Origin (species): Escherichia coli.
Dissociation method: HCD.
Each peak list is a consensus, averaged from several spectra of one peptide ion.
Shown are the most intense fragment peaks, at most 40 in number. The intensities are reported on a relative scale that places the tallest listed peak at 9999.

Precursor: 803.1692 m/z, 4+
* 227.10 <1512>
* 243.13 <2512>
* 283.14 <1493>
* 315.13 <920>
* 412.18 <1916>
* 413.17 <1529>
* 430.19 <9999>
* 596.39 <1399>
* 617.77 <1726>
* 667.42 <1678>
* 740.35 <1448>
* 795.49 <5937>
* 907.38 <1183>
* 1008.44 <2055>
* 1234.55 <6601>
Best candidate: VRNLLAQPAAGTTEAKPAPAPQADTPAAAPQGE
Confidence in the match: 0.60
Explained peaks: 430.19 y(4); 795.49 b(7); 412.18 y(4)-H2O; 667.42 b(6); 413.17 y(4)-NH3; 283.14 int. PQG; 740.35 y(8); 596.39 b(5); 315.13 y(3)-H2O